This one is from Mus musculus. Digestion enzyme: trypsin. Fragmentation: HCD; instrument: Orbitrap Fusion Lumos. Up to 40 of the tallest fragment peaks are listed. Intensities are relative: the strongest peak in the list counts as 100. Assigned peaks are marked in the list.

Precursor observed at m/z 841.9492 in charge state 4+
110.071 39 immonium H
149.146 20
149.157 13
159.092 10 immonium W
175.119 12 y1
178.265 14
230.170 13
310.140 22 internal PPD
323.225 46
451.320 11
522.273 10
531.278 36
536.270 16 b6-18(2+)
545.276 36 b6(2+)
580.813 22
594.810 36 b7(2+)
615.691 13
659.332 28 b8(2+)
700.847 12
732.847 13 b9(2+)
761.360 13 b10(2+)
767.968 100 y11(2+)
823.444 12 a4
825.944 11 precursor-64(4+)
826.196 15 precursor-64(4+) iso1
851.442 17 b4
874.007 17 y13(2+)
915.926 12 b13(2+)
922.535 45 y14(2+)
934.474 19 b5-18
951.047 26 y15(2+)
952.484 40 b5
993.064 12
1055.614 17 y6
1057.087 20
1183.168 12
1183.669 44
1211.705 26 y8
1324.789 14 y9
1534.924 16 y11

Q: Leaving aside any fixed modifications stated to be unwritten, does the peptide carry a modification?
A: Yes. What should be reported: a TMTpro tag on the N-terminus, oxidation on M9 and a TMTpro tag on K23.

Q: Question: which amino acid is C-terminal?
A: Arginine (R)

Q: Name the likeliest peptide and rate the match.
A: (tmtpro)-SSWWTHVEM(ox)GPPDPILGVTEAFK(tmtpro)R
Estimated confidence: 99%

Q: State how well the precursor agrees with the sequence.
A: theoretical_mz=841.9466; error=+3.1 ppm.

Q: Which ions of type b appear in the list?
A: b4, b5, b6, b7, b8, b9, b10 and b13.